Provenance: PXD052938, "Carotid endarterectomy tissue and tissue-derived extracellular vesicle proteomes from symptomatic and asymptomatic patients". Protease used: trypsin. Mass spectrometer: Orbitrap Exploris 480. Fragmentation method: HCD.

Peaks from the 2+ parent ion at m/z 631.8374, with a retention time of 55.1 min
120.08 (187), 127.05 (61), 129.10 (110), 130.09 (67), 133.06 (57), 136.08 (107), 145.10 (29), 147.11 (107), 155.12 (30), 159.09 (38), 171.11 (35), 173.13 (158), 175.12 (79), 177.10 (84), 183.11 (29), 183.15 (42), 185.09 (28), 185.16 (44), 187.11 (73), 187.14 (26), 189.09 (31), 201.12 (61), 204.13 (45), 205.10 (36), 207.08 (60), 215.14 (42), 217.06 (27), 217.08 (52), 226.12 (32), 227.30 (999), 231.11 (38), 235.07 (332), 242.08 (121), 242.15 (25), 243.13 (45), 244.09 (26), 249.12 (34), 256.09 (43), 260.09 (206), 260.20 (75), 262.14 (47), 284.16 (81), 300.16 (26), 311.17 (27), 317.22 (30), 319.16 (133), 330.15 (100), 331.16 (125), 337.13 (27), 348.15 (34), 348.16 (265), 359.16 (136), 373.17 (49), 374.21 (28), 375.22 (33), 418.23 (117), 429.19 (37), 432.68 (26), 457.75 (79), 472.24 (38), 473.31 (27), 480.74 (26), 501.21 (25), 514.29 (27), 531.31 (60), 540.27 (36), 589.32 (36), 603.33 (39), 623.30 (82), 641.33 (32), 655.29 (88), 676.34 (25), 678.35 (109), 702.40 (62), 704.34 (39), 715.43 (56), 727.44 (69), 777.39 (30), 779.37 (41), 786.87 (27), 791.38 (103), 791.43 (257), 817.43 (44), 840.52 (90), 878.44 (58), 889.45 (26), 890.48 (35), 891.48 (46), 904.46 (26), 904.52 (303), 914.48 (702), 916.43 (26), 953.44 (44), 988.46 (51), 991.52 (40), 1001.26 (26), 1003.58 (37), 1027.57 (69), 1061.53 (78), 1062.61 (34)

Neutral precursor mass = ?
Computed: 1261.660 Da. Method: (m/z − 1.00728) × 2.

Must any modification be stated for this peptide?
Yes, the peptide has oxidation on M7 and deamidation on N11.

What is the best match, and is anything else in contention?
GSDVIIM[+15.9949]LVGN[+0.9840]K [99%]

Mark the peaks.
y8 = 904.52 | y7 = 791.43 | b3 = 260.09 | b4 = 359.16 | y3 = 319.16 | y6-NH3^2+ = 331.16 | b3-H2O = 242.08 | y4 = 418.23 | y1-H2O = 129.10 | y6 = 678.35 | y1 = 147.11 | y8-CH4SO = 840.52 | y7-CH4SO = 727.44 | y1-NH3 = 130.09 | b2-H2O = 127.05 | y5 = 531.31 | y2 = 262.14 | b5 = 472.24 | y9 = 1003.58 | internal IIM[+15.9949] = 374.21 | y5-NH3 = 514.29

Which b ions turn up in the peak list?
b3, b4 and b5.

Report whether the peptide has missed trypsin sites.
None.